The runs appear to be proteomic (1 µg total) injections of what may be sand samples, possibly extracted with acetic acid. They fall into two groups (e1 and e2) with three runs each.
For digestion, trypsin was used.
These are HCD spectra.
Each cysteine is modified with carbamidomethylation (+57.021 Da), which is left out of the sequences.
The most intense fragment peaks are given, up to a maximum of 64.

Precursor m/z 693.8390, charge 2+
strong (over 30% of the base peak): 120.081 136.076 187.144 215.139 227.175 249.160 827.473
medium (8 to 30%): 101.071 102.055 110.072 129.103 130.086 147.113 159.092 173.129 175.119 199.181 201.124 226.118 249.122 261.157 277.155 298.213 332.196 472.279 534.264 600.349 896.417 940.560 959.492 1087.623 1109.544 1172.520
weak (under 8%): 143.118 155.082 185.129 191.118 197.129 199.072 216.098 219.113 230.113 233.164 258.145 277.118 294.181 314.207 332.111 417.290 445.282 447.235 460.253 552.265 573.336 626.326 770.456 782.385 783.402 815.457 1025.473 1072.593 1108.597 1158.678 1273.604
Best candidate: TLFENTFSWNK (99%)
Modifications: none | Calculated mass: 1385.6616 Da | Precursor mass error: +1.4 ppm | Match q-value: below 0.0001 | Observed mass: 1385.663 Da
What each peak is: 147.113 (y1), 261.157 (y2), 447.235 (y3), 534.264 (y4), 782.385 (y6), 896.417 (y7), 1025.473 (y8), 1172.520 (y9), 215.139 (b2), 129.103 (y1-18), 130.086 (y1-17), 197.129 (b2-18), 187.144 (a2), 102.055 (immonium E), 120.081 (immonium F), 159.092 (immonium W)